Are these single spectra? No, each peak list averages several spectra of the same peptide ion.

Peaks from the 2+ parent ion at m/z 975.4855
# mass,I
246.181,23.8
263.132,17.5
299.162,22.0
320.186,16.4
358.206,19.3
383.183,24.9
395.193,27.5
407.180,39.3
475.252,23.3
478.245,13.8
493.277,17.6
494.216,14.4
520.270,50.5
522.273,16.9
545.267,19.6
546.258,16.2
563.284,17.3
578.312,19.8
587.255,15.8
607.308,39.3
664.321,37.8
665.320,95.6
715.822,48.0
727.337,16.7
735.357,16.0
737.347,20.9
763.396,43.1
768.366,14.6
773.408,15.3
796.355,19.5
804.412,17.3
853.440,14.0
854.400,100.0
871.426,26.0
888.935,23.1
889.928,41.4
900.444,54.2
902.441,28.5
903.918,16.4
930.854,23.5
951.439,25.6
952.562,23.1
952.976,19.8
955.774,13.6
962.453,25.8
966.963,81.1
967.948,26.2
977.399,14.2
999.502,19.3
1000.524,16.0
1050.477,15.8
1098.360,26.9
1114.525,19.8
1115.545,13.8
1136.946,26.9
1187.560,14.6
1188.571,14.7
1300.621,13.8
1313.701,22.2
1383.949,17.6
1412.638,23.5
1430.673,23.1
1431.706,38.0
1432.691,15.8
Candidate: TAAYISQTDVHVGEMTVK - very strong
Modifications: none; Chemical formula: C84H136N22O29S
Fragment annotation: 246.18 [y2 +VK], 478.25 [y4 +MT], 664.32 [y6 +GE], 763.40 [y7 +V], 900.44 [y8 +H], 999.50 [y9 +V], 1114.53 [y10 +D], 1430.67 [y13 +SQT], 715.82 [y13++], 407.18 [b4], 520.27 [b5 +I], 607.31 [b6 +S], 735.36 [b7 +Q], 951.44 [b9 +TD], 1050.48 [b10 +V], 1187.56 [b11 +H], 902.44 [b17++], 1412.64 [y13-H2O], 966.96 [prec-NH3++], 1115.55 [y10 iso1], 1188.57 [b11 iso1]

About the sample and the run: The sample comes from Zea mays. The fragmentation method was CID.